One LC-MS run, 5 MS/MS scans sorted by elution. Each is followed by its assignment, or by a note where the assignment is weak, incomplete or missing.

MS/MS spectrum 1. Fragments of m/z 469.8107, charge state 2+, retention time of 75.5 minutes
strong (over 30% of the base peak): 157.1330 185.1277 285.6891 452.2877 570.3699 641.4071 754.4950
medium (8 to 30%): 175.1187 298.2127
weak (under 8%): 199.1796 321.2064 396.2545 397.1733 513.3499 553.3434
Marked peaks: 157.13 -> a2; 175.12 -> y1; 185.13 -> b2; 285.69 -> y4++; 298.21 -> b3; 321.21 -> y5++; 553.34 -> y4-NH3; 570.37 -> y4; 641.41 -> y5; 754.50 -> y6
Leading candidate: ALLAPLK(+57.02)R
Chance of being right: 70%
Other contenders: none found
Measured neutral mass: 937.607 Da

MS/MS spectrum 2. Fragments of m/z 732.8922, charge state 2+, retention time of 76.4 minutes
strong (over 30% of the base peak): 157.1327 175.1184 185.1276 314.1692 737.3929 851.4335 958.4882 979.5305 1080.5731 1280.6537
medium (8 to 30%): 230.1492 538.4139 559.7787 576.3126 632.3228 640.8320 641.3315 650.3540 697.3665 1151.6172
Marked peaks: none
Leading candidate: no reliable match
Measured neutral mass: 1463.770 Da

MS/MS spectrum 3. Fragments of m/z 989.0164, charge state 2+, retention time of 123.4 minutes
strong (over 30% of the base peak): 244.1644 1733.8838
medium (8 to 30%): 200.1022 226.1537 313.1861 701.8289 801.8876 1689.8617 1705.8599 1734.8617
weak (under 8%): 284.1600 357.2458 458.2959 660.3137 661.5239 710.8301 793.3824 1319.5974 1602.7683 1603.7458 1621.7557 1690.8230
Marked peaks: 200.10 -> b2; 226.15 -> y2-H2O; 244.16 -> y2; 313.19 -> b3; 357.25 -> y3; 458.30 -> y4; 660.31 -> b11++; 701.83 -> b12-H2O++; 710.83 -> b12++; 801.89 -> b14-H2O++; 1602.77 -> b14-H2O; 1603.75 -> b14-NH3
Leading candidate: QALYEND(+14.02)RDSITVTIPK
Chance of being right: 10%
Other contenders: QALYENDRD(+14.02)SITVTIPK (10%); QALYENDR(+14.02)DSITVTIPK (10%); QALYE(+14.02)NDRDSITVTIPK (5%)
The doubt is over which residue is modified.
Measured neutral mass: 1976.018 Da

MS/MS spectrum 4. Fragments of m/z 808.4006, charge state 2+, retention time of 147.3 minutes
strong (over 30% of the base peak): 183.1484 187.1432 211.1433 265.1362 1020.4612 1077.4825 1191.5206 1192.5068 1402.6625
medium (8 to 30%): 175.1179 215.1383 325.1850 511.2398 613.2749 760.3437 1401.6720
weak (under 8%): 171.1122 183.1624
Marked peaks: 175.12 -> y1; 183.15 -> internal IP-CO; 187.14 -> a2; 211.14 -> internal IP; 215.14 -> b2; 325.19 -> internal PIN; 613.27 -> y4; 760.34 -> y5; 1020.46 -> y7; 1077.48 -> y8; 1191.52 -> y9; 1401.67 -> y11
Leading candidate: TIPINGPYFC(+71.04)YTR
Chance of being right: 70%
Other contenders: none found
Measured neutral mass: 1614.787 Da

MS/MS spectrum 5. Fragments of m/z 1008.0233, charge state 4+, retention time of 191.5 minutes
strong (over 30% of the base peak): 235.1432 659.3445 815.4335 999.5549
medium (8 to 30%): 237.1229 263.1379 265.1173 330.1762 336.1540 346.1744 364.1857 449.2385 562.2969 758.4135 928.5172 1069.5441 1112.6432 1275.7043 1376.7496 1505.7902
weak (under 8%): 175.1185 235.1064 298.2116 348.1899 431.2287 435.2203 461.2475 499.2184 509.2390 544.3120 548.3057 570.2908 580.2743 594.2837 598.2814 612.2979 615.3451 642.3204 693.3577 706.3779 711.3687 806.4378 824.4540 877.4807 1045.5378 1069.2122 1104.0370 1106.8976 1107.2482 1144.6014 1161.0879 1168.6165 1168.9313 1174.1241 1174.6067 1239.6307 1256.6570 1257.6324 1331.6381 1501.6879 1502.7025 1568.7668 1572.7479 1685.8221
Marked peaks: 175.12 -> y1; 235.14 -> a2; 263.14 -> b2; 298.21 -> internal ALL; 336.15 -> internal TYA; 346.17 -> b3-H2O; 348.19 -> internal YAL; 364.19 -> b3; 435.22 -> internal VTYA; 449.24 -> internal TYAL; 509.24 -> b4-H2O; 570.29 -> a5; 580.27 -> b5-H2O; 598.28 -> b5; 693.36 -> b6-H2O; 711.37 -> b6; 806.44 -> b7-H2O; 824.45 -> b7; 877.48 -> b8-H2O
Leading candidate: YVTYALLAGDASVLNDRC(+57.02)LN(+0.98)GLKETYIALGVPATSAAR with an M+1 precursor
Chance of being right: 50%
Other contenders: YVTYALLAGDASVLN(+0.98)DRC(+57.02)LNGLKETYIALGVPATSAAR with an M+1 precursor (10%)
Measured neutral mass: 4028.064 Da (M+1 peak)

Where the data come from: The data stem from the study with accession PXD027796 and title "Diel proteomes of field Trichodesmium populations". Hand-picked colonies rinsed in filtered seawater, collected on 0.2 µm filters and flash frozen; SDS protein extraction, tube-gel trypsin digestion; 4 h C18 nanoLC gradient on a Q Exactive HF, MS1 m/z 380-1280, data-dependent acquisition. Sample details: organism: Trichodesmium; material: colonies of mixed morphology; setting: open ocean surface, subtropical Atlantic; extract: SDS protein extract, tryptic digest. Digestion was done with trypsin. Instrument of acquisition: Q Exactive HF.